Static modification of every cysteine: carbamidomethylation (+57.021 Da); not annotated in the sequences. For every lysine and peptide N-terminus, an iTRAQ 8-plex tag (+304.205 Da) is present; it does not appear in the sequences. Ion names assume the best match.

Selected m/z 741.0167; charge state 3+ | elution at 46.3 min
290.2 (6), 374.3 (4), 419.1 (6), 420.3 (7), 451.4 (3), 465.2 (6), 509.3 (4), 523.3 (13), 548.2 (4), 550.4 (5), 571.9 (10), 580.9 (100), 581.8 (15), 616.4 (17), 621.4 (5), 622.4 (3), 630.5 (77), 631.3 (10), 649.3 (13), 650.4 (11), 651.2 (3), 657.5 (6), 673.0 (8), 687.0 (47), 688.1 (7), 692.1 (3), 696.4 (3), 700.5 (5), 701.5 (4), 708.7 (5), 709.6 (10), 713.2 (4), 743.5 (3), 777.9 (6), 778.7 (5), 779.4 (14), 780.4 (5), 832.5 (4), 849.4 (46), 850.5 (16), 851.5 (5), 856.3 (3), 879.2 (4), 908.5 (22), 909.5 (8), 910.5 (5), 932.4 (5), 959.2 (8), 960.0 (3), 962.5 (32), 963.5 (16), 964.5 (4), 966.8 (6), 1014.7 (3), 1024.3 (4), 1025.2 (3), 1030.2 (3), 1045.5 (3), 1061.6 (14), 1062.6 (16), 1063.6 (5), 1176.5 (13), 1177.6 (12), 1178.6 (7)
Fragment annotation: [(290.2, "y2+"), (465.2, "b1+"), (523.3, "b6++"), (548.2, "y4+"), (571.9, "b7-H2O++"), (580.9, "b7++"), (630.5, "b8++"), (649.3, "y5+"), (657.5, "y11++"), (687.0, "b9++"), (743.5, "b10++"), (779.4, "b4+"), (780.4, "b4+ isotope"), (849.4, "y7+"), (908.5, "b5+"), (909.5, "b5+ isotope"), (962.5, "y8+"), (963.5, "y8+ isotope"), (1045.5, "b6+"), (1061.6, "y9+"), (1176.5, "y10+")]
Candidate: CGQEEHDVLLSTEEDR - high, 99%
Mods: only the fixed ones | Molecular formula: C83[13C]7H145N26[15N]O36S | Calculated monoisotopic mass: 2220.0271 Da | Matched intensity: 63% | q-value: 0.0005 | Neutral mass: 2220.028 Da

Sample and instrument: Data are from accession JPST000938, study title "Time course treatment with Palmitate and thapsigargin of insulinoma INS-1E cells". Sample origin: Rattus rattus. The sample: material: INS-1E insulinoma cells; strain: INS-1E. For digestion, trypsin was used. Instrument = LTQ Orbitrap Velos; fragmentation = CID. Fragments were measured at unit resolution, so match them within 0.5 m/z.